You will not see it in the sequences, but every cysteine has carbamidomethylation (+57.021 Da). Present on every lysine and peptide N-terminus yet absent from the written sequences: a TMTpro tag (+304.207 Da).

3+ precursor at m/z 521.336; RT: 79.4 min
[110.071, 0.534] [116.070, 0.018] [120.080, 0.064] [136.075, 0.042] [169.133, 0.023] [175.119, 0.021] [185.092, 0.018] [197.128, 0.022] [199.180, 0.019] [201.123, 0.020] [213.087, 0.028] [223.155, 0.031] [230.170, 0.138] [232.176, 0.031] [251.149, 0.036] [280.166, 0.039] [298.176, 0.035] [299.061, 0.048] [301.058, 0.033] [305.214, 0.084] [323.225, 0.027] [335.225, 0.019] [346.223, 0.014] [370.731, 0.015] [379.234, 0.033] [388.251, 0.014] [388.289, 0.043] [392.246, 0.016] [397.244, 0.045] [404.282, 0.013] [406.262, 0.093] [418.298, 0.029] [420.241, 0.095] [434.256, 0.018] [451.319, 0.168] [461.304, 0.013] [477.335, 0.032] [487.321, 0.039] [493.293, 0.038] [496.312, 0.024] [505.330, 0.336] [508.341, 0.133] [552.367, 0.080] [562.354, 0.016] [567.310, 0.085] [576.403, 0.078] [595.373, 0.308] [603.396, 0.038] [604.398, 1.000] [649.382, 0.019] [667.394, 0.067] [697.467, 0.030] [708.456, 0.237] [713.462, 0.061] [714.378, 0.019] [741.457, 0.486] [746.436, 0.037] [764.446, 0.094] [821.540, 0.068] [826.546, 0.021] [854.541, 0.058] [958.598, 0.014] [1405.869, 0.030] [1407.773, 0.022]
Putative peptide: TVVHLLSGK (confidence 0.99)
Mods: only the fixed ones
Molecular formula: C59[13C]14H126N14[15N]4O18
Matched intensity: 71%
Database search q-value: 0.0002
Protein match: Treacle protein (Tcof1, O08784)
Protein positions: 145-153
Residues whose order the peaks leave open: none
Peaks accounted for: 604.398 b3, 110.071 H immonium, 741.457 b4, 505.330 b2, 595.373 y3, 708.456 y4, 451.319 y1, 508.341 y2, 406.262 b1, 305.214 cleaved tag, 576.403 a3, 821.540 y5, 713.462 a4, 854.541 b5, 487.321 b2-H2O, 251.149 int HL, 477.335 a2, 223.155 int HL-CO, 826.546 a5, 201.123 int LS, 958.598 y6

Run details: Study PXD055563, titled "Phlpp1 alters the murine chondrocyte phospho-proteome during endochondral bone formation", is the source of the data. Species sampled: Mus musculus. Sample details: material: chondrocytes; extract: total protein (unenriched); fraction: 12. Digestion of the proteins employed trypsin. Measurements were performed with Orbitrap Fusion Lumos as the instrument.